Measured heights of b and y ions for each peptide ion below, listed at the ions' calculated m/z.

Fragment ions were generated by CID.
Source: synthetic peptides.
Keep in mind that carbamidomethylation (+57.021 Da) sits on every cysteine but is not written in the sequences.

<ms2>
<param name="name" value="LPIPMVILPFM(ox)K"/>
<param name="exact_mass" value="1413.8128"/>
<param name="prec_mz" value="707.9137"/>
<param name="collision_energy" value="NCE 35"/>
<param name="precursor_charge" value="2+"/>
<mass_to_charge>1091.599 538.269 651.353 651.372 651.390 546.303 764.438 764.474 324.228 602.845 877.558 863.506 1204.683 211.144 1268.714 441.217 994.546 552.321 432.257 421.281 294.148 1121.679 1301.736</mass_to_charge>
<abundance>100.0 37.7 34.5 34.5 34.5 27.8 21.8 21.8 18.0 14.7 14.7 9.5 8.3 7.5 5.1 4.9 3.8 3.3 2.3 1.9 1.4 1.1 0.4</abundance>
<assignment>"y(9)" "y(4)" "y(5)" "y(11)²⁺" "b(6)" "y(9)²⁺" "y(6)" "b(7)" "b(3)" "y(10)²⁺" "b(8)" "y(7)" "y(10)" "b(2)" "b(11)" "y(3)" "y(8)" "b(5)" "y(7)²⁺" "b(4)" "y(2)" "b(10)" "y(11)"</assignment>
</ms2>

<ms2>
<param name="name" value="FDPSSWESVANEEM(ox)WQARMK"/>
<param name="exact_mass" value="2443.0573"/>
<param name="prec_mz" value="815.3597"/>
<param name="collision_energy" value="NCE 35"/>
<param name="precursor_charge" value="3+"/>
<mass_to_charge>798.369 999.446 1042.962 862.890 1149.002 1149.483 263.103 669.800 720.299 849.341 754.853 1083.963 1035.442 534.219 447.187 612.779 936.373 1106.479 966.465 360.155 548.257 633.350 505.292 483.736 410.218 1095.507 317.179 278.153 434.254 1409.630 253.149 1220.522 819.429 1349.564 1224.550 1508.698 1338.593</mass_to_charge>
<abundance>100.0 89.8 74.6 74.0 35.8 35.8 26.7 26.0 19.0 16.8 16.8 14.5 12.5 10.0 9.5 9.3 9.1 9.1 7.8 6.5 6.3 6.3 5.5 3.4 3.4 3.2 2.8 2.0 1.9 1.8 1.8 1.5 1.1 1.0 0.7 0.4 0.4</abundance>
<assignment>"y(13)²⁺" "y(16)²⁺" "y(17)²⁺" "y(14)²⁺" "y(19)²⁺" "b(19)²⁺" "b(2)" "y(10)²⁺" "b(6)" "b(7)" "y(12)²⁺" "b(18)²⁺" "b(9)" "b(5)" "b(4)" "y(9)²⁺" "b(8)" "b(10)" "y(7)" "b(3)" "y(8)²⁺" "y(5)" "y(4)" "y(7)²⁺" "y(6)²⁺" "y(8)" "y(5)²⁺" "y(2)" "y(3)" "y(11)" "y(4)²⁺" "b(11)" "y(6)" "b(12)" "y(9)" "y(12)" "y(10)"</assignment>
</ms2>

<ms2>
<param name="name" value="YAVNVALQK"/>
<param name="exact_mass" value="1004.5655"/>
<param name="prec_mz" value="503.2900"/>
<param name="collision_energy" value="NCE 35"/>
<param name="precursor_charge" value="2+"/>
<mass_to_charge>771.472 672.404 235.108 459.293 386.240 558.361 547.287 334.176 388.255 842.509 448.219 859.467 618.325 275.171 731.409 147.113 421.758 336.706 230.150 279.684</mass_to_charge>
<abundance>100.0 70.6 54.2 43.3 18.0 17.5 14.7 14.5 14.3 13.5 10.0 8.4 6.2 5.5 5.3 1.5 1.2 0.1 0.1 0.1</abundance>
<assignment>"y(7)" "y(6)" "b(2)" "y(4)" "y(7)²⁺" "y(5)" "b(5)" "b(3)" "y(3)" "y(8)" "b(4)" "b(8)" "b(6)" "y(2)" "b(7)" "y(1)" "y(8)²⁺" "y(6)²⁺" "y(4)²⁺" "y(5)²⁺"</assignment>
</ms2>

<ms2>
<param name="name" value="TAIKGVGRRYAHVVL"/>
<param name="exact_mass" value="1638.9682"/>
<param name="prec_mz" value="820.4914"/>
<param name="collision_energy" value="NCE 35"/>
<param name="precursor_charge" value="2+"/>
<mass_to_charge>754.944 705.410 857.499 655.876 783.484 570.361 471.293 734.449 939.585 613.859 701.398 677.907 1169.690 769.968 538.335 1013.600 1173.685 1070.622 467.298 1226.712 535.815 627.382 587.346 1102.648 585.349 330.239 414.271 286.176 429.253 470.296 507.304 392.245 1354.807 231.170 314.195 1467.891 1310.744</mass_to_charge>
<abundance>100.0 41.3 20.3 17.9 15.1 15.0 13.8 13.0 10.9 10.2 9.1 8.7 8.4 7.8 7.3 4.5 4.4 4.2 4.2 4.0 3.9 3.4 3.2 2.8 2.4 2.2 2.1 2.0 1.4 1.1 1.0 0.6 0.5 0.4 0.3 0.3 0.2</abundance>
<assignment>"b(14)²⁺" "b(13)²⁺" "y(7)" "b(12)²⁺" "b(8)" "b(6)" "b(5)" "y(13)²⁺" "b(9)" "y(11)²⁺" "y(6)" "y(12)²⁺" "y(10)" "y(14)²⁺" "y(5)" "y(8)" "b(11)" "y(9)" "y(4)" "y(11)" "y(9)²⁺" "b(7)" "b(11)²⁺" "b(10)" "y(10)²⁺" "y(3)" "b(4)" "b(3)" "y(7)²⁺" "b(9)²⁺" "y(8)²⁺" "b(8)²⁺" "y(12)" "y(2)" "b(7)²⁺" "y(13)" "b(12)"</assignment>
</ms2>

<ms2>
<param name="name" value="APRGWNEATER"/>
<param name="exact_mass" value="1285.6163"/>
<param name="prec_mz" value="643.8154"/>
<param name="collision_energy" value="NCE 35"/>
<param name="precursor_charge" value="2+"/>
<mass_to_charge>962.433 476.246 559.771 811.385 1112.512 882.422 605.289 682.342 719.332 983.469 325.198 608.297 905.411 568.299 405.209 406.196 556.760 382.220 441.714 304.162 492.238 453.209 341.675 1118.534 360.170 303.148</mass_to_charge>
<abundance>100.0 91.9 91.7 85.2 79.5 30.0 23.7 18.5 18.3 17.8 17.7 16.6 15.3 8.4 7.2 5.9 5.5 4.2 4.1 4.1 3.9 1.2 0.9 0.8 0.2 0.2</abundance>
<assignment>"y(8)" "y(4)" "y(9)²⁺" "b(7)" "b(10)" "b(8)" "y(5)" "b(6)" "y(6)" "b(9)" "b(3)" "y(10)²⁺" "y(7)" "b(5)" "y(3)" "b(7)²⁺" "b(10)²⁺" "b(4)" "b(8)²⁺" "y(2)" "b(9)²⁺" "y(7)²⁺" "b(6)²⁺" "y(9)" "y(6)²⁺" "y(5)²⁺"</assignment>
</ms2>

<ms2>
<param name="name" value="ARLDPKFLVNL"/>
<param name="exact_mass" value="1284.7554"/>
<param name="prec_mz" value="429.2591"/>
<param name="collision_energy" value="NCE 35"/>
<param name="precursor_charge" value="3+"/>
<mass_to_charge>577.838 520.816 415.760 471.282 456.257 341.206 341.230 246.145 414.740 132.102 345.213 228.146 458.297 605.366 553.309 277.158 171.118 681.404 828.473 941.557</mass_to_charge>
<abundance>100.0 47.9 40.5 36.0 26.1 14.0 14.0 11.7 10.3 6.1 3.3 2.1 1.2 1.2 0.4 0.3 0.3 0.3 0.1 0.1</abundance>
<assignment>"b(10)²⁺" "b(9)²⁺" "y(7)²⁺" "b(8)²⁺" "b(4)" "b(6)²⁺" "b(3)" "y(2)" "b(7)²⁺" "y(1)" "y(3)" "b(2)" "y(4)" "y(5)" "b(5)" "b(5)²⁺" "b(3)²⁺" "b(6)" "b(7)" "b(8)"</assignment>
</ms2>

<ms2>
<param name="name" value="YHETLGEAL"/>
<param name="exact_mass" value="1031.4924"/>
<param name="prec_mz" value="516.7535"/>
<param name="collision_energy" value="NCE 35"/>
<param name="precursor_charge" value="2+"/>
<mass_to_charge>451.206 830.368 901.405 203.139 644.304 389.203 701.325 502.287 415.688 531.220 301.130 430.172 603.335 332.182 732.377 351.166 266.114 322.656 869.436 435.222</mass_to_charge>
<abundance>100.0 58.0 57.9 25.3 16.7 7.7 4.6 4.3 4.1 3.5 2.4 2.4 1.9 1.6 1.3 0.2 0.1 0.1 0.1 0.1</abundance>
<assignment>"b(8)²⁺" "b(7)" "b(8)" "y(2)" "b(5)" "y(4)" "b(6)" "y(5)" "b(7)²⁺" "b(4)" "b(2)" "b(3)" "y(6)" "y(3)" "y(7)" "b(6)²⁺" "b(4)²⁺" "b(5)²⁺" "y(8)" "y(8)²⁺"</assignment>
</ms2>

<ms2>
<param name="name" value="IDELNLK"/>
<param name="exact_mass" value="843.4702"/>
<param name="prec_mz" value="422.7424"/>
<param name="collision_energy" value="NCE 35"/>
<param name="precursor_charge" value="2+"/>
<mass_to_charge>616.366 731.393 229.118 487.324 374.240 358.161 471.245 585.288 260.197 698.372 147.113 366.200 244.166 308.687</mass_to_charge>
<abundance>100.0 62.0 37.7 16.8 8.1 7.5 2.6 2.4 2.2 1.3 1.2 0.6 0.1 0.1</abundance>
<assignment>"y(5)" "y(6)" "b(2)" "y(4)" "y(3)" "b(3)" "b(4)" "b(5)" "y(2)" "b(6)" "y(1)" "y(6)²⁺" "y(4)²⁺" "y(5)²⁺"</assignment>
</ms2>

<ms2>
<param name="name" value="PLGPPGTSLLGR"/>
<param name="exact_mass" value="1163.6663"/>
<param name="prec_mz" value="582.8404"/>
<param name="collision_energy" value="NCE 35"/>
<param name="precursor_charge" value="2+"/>
<mass_to_charge>449.261 954.537 477.772 800.462 897.515 534.314 211.144 545.341 268.166 703.410 519.293 400.735 365.218 345.224 1067.621 458.309 646.388 462.271 933.540 232.140 820.456 620.340 990.562 175.119 707.372 352.208</mass_to_charge>
<abundance>100.0 97.0 45.9 36.7 25.7 22.3 12.5 9.2 9.1 8.6 8.1 7.3 5.5 5.4 5.3 5.1 4.7 4.0 3.8 3.0 2.8 2.7 2.5 1.9 1.5 0.4</abundance>
<assignment>"y(9)²⁺" "y(10)" "y(10)²⁺" "y(8)" "y(9)" "y(11)²⁺" "b(2)" "y(5)" "b(3)" "y(7)" "b(6)" "y(8)²⁺" "b(4)" "y(3)" "y(11)" "y(4)" "y(6)" "b(5)" "b(10)" "y(2)" "b(9)" "b(7)" "b(11)" "y(1)" "b(8)" "y(7)²⁺"</assignment>
</ms2>

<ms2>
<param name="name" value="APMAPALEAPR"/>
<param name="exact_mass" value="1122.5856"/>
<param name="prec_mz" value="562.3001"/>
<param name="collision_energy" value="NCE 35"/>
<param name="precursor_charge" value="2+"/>
<mass_to_charge>753.425 371.175 526.781 824.462 343.209 377.216 300.138 955.503 781.391 472.251 539.265 585.336 656.373 478.255 652.349 412.735 272.172 468.228 852.428 169.097 175.119 1052.556 949.481 293.171</mass_to_charge>
<abundance>100.0 29.8 26.4 17.4 15.5 15.5 14.6 13.6 5.0 4.6 3.9 3.5 3.4 3.3 3.2 3.2 2.6 2.5 2.2 0.9 0.5 0.4 0.3 0.1</abundance>
<assignment>"y(7)" "b(4)" "y(10)²⁺" "y(8)" "y(3)" "y(7)²⁺" "b(3)" "y(9)" "b(8)" "y(4)" "b(6)" "y(5)" "y(6)" "y(9)²⁺" "b(7)" "y(8)²⁺" "y(2)" "b(5)" "b(9)" "b(2)" "y(1)" "y(10)" "b(10)" "y(5)²⁺"</assignment>
</ms2>

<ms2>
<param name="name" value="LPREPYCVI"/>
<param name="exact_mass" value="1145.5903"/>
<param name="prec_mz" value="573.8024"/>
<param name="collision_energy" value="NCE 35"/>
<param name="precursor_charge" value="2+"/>
<mass_to_charge>508.255 458.721 916.435 517.260 756.404 1015.503 231.170 496.288 651.317 367.245 391.201 780.360 468.734 1033.514 936.461 593.341 378.706 211.144 297.174</mass_to_charge>
<abundance>100.0 25.0 18.1 11.4 8.4 6.7 5.8 4.7 4.4 3.3 2.7 2.4 1.4 1.2 1.2 1.1 0.7 0.2 0.1</abundance>
<assignment>"b(8)²⁺" "b(7)²⁺" "b(7)" "y(8)²⁺" "b(6)" "b(8)" "y(2)" "b(4)" "y(5)" "b(3)" "y(3)" "y(6)" "y(7)²⁺" "y(8)" "y(7)" "b(5)" "b(6)²⁺" "b(2)" "b(5)²⁺"</assignment>
</ms2>

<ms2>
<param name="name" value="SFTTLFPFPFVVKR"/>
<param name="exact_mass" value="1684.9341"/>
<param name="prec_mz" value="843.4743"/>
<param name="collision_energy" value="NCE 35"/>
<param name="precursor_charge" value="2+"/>
<mass_to_charge>989.593 1136.661 745.472 726.424 568.834 697.356 1249.746 550.287 675.900 892.540 402.282 495.300 625.376 303.214 799.958 1350.793 336.155 437.203 446.774 1451.841 941.477 501.351 1383.735 1284.666 648.419 1511.830 794.408 1185.598 756.419 235.108</mass_to_charge>
<abundance>100.0 45.8 7.1 6.8 5.0 5.0 4.3 3.8 3.2 3.1 2.9 2.5 2.0 1.2 1.2 1.0 1.0 0.9 0.8 0.7 0.7 0.6 0.6 0.6 0.5 0.5 0.5 0.2 0.1 0.1</abundance>
<assignment>"y(8)" "y(9)" "y(6)" "y(12)²⁺" "y(9)²⁺" "b(6)" "y(10)" "b(5)" "y(11)²⁺" "y(7)" "y(3)" "y(8)²⁺" "y(10)²⁺" "y(2)" "y(13)²⁺" "y(11)" "b(3)" "b(4)" "y(7)²⁺" "y(12)" "b(8)" "y(4)" "b(12)" "b(11)" "y(5)" "b(13)" "b(7)" "b(10)" "b(13)²⁺" "b(2)"</assignment>
</ms2>

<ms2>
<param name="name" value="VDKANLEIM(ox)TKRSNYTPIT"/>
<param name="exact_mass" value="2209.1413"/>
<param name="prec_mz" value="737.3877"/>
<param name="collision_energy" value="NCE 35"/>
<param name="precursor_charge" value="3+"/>
<mass_to_charge>940.980 934.483 898.964 664.337 998.530 1046.049 890.457 720.879 989.507 708.356 708.387 330.202 641.362 883.488 841.943 770.404 785.401 1056.044 414.235 431.250 630.337 442.248 343.198 594.313 951.489 1030.524 808.925 528.278 795.388 476.248 590.820 566.289 233.150 751.903 540.296 1079.584 1327.667 1180.632 1131.571 321.184 1259.666 215.103 1415.767 1440.752</mass_to_charge>
<abundance>100.0 55.8 28.1 24.2 21.9 19.6 19.1 17.5 16.5 12.3 12.3 11.8 9.9 8.9 8.6 6.8 6.4 5.6 4.7 4.5 4.4 4.3 3.4 3.3 3.3 3.1 2.6 2.3 2.2 2.0 2.0 1.9 1.9 1.7 1.2 1.0 0.9 0.7 0.6 0.5 0.5 0.3 0.3 0.2</abundance>
<assignment>"b(16)²⁺" "y(16)²⁺" "y(15)²⁺" "y(11)²⁺" "y(17)²⁺" "b(18)²⁺" "b(15)²⁺" "y(12)²⁺" "b(17)²⁺" "y(6)" "b(12)²⁺" "y(3)" "b(6)" "b(8)" "y(14)²⁺" "b(7)" "y(13)²⁺" "y(18)²⁺" "b(4)" "y(4)" "b(11)²⁺" "b(8)²⁺" "b(3)" "y(5)" "y(8)" "b(9)" "b(14)²⁺" "b(5)" "y(7)" "y(8)²⁺" "y(10)²⁺" "b(10)²⁺" "y(2)" "b(13)²⁺" "y(9)²⁺" "y(9)" "y(11)" "y(10)" "b(10)" "b(6)²⁺" "b(11)" "b(2)" "b(12)" "y(12)"</assignment>
</ms2>